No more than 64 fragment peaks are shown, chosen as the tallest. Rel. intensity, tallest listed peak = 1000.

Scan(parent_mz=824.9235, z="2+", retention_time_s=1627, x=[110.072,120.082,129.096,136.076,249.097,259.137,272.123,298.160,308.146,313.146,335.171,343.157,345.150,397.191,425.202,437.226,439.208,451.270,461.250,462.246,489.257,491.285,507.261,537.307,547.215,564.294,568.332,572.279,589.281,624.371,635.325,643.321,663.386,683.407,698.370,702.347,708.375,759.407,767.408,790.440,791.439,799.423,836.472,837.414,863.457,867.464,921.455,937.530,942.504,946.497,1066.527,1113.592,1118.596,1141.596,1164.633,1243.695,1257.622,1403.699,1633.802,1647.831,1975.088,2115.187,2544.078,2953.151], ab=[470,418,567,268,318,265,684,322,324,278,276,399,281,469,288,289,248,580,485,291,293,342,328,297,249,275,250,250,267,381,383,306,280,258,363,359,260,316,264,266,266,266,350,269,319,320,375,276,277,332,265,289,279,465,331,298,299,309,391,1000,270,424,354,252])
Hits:
#1 GDVAFVKHSTVFDNL (90%)
PTMs: none
Chemical formula: C75H113N19O23
Explained intensity: 22%
Protein match: Serotransferrin (TF, Q29443)
Residues: 223-237
Residues whose order the peaks leave open: G1-V3, F5-V6, K7-S9, T10-V11, F12-D13, N14-L15
Explained peaks: 708.38 [y6]; 272.12 [b3]; 343.16 [b4]; 589.28 [b6]; 1141.60 [b11]; 1403.70 [b13]; 702.35 [b13^2]; 836.47 [b8-18]; 837.41 [b8-17]; 462.25 [b9-18^2]; 1113.59 [a11]; 110.07 [imm(H)]; 120.08 [imm(F)]

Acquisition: The analysed material came from Homo sapiens. Recorded for this sample: run type: fraction series; strain: IHW09043; material: HLA-homozygous B lymphoblastoid cells; medium: RPMI with 15% fetal bovine serum and sodium pyruvate; extract: HLA-DQ-bound peptides (SPVL3 antibody affinity eluate); fraction: RP-HPLC fraction 23. The peptides under study were measured in the absence of a protease digestion step. MS used: TripleTOF 5600.